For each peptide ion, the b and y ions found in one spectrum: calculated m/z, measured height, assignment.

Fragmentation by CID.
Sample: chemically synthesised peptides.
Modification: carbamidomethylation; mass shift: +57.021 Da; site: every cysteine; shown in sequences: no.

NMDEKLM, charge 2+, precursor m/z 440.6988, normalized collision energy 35
150.058 100 y1
246.091 290 b2
263.142 30 y2
361.118 40 b3
366.173 20 b6^2+
383.677 130 y6^2+
391.237 40 y3
490.160 20 b4
520.280 120 y4
618.255 50 b5
635.307 999 y5
731.339 180 b6
766.347 20 y6

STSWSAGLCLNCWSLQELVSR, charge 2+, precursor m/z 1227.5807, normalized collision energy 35
361.219 80 y3
474.303 146 y4
549.230 27 b5
603.346 200 y5
620.267 27 b6
639.319 40 y10^2+
677.289 27 b7
731.405 333 y6
752.882 67 y12^2+
790.373 133 b8
832.898 27 y13^2+
844.489 333 y7
889.440 53 y14^2+
917.951 160 y15^2+
931.521 893 y8
950.404 93 b9
953.469 213 y16^2+
996.985 253 y17^2+
1063.488 240 b10
1090.025 280 y18^2+
1117.600 546 y9
1133.541 426 y19^2+
1177.531 266 b11
1184.065 173 y20^2+
1277.631 480 y10
1337.561 120 b12
1391.674 866 y11
1504.758 413 y12
1523.641 160 b13
1610.673 80 b14
1664.788 999 y13
1723.757 93 b15
1777.872 160 y14
1834.894 586 y15
1851.815 80 b16
1905.931 160 y16
1980.858 53 b17
1992.963 80 y17

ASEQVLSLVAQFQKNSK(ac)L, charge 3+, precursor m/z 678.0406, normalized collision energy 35
302.207 30 y2
389.239 10 y3
416.178 10 b4
453.756 30 y7^2+
503.282 40 y4
515.246 40 b5
517.785 30 y8^2+
553.304 40 y9^2+
602.838 70 y10^2+
628.330 999 b6
631.377 50 y5
659.380 160 y11^2+
702.896 50 y12^2+
715.362 30 b7
759.436 100 y6
765.420 20 b14^2+
808.972 20 y14^2+
822.441 150 b15^2+
828.446 30 b8
865.957 340 b16^2+
873.001 20 y15^2+
906.504 40 y7
927.515 60 b9
937.523 10 y16^2+
951.010 280 b17^2+
998.552 20 b10
1034.563 10 y8
1126.610 40 b11
1401.737 10 b13

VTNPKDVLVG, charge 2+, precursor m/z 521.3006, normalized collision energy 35
175.108 50 y2
201.123 30 b2
315.166 30 b3
412.219 20 b4
421.243 30 y8^2+
434.250 130 b8^2+
471.766 30 y9^2+
483.785 999 b9^2+
502.287 40 y5
630.382 20 y6
655.341 10 b6
727.435 60 y7
754.409 30 b7
841.478 60 y8
867.493 490 b8

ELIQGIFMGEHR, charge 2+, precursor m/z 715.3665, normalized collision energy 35
243.134 110 b2
312.178 160 y2
356.218 50 b3
441.220 60 y3
445.221 10 y7^2+
473.732 30 y8^2+
484.277 30 b4
498.242 340 y4
537.761 110 y9^2+
541.298 90 b5
594.303 470 y10^2+
628.311 30 b11^2+
629.282 310 y5
650.845 130 y11^2+
654.382 100 b6
776.351 999 y6
801.451 50 b7
889.435 190 y7
932.491 60 b8
946.456 779 y8
989.512 20 b9
1074.515 340 y9
1118.555 50 b10
1187.599 70 y10
1255.614 60 b11

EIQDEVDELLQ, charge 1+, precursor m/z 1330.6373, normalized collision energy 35
615.262 20 b5
617.314 10 y5
714.330 80 b6
716.383 20 y6
829.357 60 b7
845.425 10 y7
958.400 210 b8
960.452 20 y8
1071.484 869 b9
1088.511 20 y9
1184.568 999 b10